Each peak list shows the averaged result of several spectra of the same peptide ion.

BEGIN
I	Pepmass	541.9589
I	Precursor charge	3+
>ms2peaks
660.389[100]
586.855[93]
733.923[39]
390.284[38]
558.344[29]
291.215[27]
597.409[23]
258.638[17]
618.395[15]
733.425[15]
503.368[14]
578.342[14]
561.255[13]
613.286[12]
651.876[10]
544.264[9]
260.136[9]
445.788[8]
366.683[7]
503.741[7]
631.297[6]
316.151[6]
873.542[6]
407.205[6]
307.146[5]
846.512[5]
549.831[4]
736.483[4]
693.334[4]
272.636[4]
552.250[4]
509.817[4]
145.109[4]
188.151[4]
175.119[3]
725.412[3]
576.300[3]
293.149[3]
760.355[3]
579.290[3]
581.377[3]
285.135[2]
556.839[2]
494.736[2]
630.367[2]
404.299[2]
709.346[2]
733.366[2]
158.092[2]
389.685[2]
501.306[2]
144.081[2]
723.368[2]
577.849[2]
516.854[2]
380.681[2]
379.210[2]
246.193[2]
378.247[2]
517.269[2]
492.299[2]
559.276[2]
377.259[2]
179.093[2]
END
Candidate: (+144.10)-DFHSFLDDIVK(+144.10) (99%)
Mods: an iTRAQ 4-plex tag on the N-terminus and an iTRAQ 4-plex tag on K11
Chemical formula: C70[13C]6H114N16[15N]2O21
Theoretical neutral mass: 1622.8548 Da
Share of listed intensity explained: 33%
Backbone bonds with an ion: 10 of 10
Fragment assignments: 390.284 [y2], 291.215 [y1], 618.395 [y4], 733.425 [y5], 503.368 [y3], 561.255 [b8^2], 613.286 [b4-H2O], 544.264 [b3], 260.136 [b1], 503.741 [b7^2], 631.297 [b4], 316.151 [b4^2], 407.205 [b2], 307.146 [b4-H2O^2], 846.512 [y6], 272.636 [b3^2], 552.250 [b8-H2O^2], 145.109 [cleaved tag], 760.355 [b5-H2O], 494.736 [b7-H2O^2], 389.685 [b5^2], 380.681 [b5-H2O^2], 379.210 [a2]

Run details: The biological source of the sample is Plasmodium falciparum. Which fragmentation method? HCD.